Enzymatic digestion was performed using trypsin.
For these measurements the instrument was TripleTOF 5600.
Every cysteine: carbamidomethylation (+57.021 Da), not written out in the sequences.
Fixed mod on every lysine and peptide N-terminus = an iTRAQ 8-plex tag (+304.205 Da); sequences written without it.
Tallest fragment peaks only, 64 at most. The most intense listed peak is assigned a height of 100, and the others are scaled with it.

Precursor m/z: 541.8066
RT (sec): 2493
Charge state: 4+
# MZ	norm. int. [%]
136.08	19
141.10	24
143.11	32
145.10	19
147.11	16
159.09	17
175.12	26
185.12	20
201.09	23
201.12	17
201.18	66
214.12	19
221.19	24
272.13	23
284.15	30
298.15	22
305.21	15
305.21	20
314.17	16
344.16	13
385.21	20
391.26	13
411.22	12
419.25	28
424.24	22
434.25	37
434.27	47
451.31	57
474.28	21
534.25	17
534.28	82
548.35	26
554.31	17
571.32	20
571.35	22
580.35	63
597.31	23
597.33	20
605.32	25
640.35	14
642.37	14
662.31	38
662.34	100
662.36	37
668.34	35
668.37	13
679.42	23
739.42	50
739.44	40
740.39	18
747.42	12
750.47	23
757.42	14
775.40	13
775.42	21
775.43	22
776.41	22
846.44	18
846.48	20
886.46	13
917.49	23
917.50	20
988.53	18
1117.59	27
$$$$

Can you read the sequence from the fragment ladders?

The precursor appears at m/z 541.8066 with charge 4+; its neutral mass is 2163.197 Da.

Starting from water plus a proton (19.018), the y series reads from the C-terminus:
y1 451.31: +432.29 = K(+304.21)
y2 580.35: +129.04 = E
y3 679.42: +99.07 = V
y4 750.47: +71.05 = A
Subtract the last y ion from the whole peptide (MH+): 1413.73 = residues not identified by this step

The b-ion series, read from the N-terminus, with a start of 1.007 (one proton):
b1 419.25: +418.24 = N with the terminal +304.21
b2 534.28: +115.03 = D
b3 605.32: +71.04 = A
b4 662.34: +57.02 = G
b5 775.43: +113.09 = L/I
b7 917.50: +142.07 = possibly A + A
b8 988.53: +71.03 = A
b9 1117.59: +129.06 = E

The complement of y 750.47 lies 297.15 from b 1117.59: residues not identified by this step

These singly charged ions give only part of the sequence: NDAGL[142.07 Da]AE[297.15 Da]AVEK. Mass does not tell L from I, so L stands for either.

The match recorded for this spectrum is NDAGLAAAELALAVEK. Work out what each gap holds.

AA weighs 142.074, for the gap of 142.07.
LAL weighs 297.205, for the gap of 297.15.
The whole peptide comes to 2163.236 Da, against 2163.197 measured.

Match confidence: 99%
Assignments:
* 214.12 = internal-AAA
* 272.13 = internal-AAE
* 305.21 = cleaved tag
* 314.17 = internal-AEL
* 385.21 = internal-AAEL
* 391.26 = a_1
* 419.25 = b_1
* 451.31 = y_1
* 534.28 = b_2
* 580.35 = y_2
* 605.32 = b_3
* 662.34 = b_4
* 679.42 = y_3
* 747.42 = a_5
* 750.47 = y_4
* 757.42 = b_5-H2O
* 775.43 = b_5
* 846.44 = b_6
* 917.50 = b_7
* 988.53 = b_8
* 1117.59 = b_9